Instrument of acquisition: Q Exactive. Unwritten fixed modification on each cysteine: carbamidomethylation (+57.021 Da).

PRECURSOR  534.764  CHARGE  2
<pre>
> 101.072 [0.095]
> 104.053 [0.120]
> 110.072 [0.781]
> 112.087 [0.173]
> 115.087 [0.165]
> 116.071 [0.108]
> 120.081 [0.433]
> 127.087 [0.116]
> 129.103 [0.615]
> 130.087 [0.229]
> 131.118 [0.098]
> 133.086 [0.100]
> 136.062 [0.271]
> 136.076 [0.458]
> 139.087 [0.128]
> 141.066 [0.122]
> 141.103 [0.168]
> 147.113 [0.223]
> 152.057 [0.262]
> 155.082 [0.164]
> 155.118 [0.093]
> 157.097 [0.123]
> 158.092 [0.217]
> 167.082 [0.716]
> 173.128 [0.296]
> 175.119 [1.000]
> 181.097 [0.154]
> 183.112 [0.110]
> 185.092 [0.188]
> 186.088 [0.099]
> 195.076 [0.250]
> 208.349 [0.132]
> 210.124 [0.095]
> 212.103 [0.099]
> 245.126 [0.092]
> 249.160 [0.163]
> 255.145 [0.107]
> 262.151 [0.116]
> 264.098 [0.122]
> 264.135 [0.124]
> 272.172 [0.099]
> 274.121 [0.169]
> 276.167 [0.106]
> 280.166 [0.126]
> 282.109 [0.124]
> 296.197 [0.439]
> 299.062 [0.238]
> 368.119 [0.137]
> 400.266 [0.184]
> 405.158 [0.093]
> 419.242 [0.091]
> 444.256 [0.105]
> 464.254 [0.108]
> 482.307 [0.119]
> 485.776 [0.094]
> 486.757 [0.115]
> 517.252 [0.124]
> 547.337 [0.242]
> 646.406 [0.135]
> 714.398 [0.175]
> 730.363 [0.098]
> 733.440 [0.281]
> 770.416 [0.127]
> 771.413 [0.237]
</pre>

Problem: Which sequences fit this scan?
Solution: AS(ph)PSVFPKR (very strong)

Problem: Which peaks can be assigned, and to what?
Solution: 112.087 is imm. R-17, 120.081 is imm. F, 141.066 is b2-98, 158.092 is y1-17, 175.119 is y1, 400.266 is y3, 485.776 is parent-98^2, 547.337 is y4, 646.406 is y5, 733.440 is y6

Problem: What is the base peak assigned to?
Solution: The ion observed at m/z 175.119 is y1. It represents the last residue (R), charge 1+.

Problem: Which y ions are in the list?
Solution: y1, y3, y4, y5 and y6.

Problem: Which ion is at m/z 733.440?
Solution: The ion at m/z 733.440 is y6, corresponding to the last 6 residues (SVFPKR), charge 1+.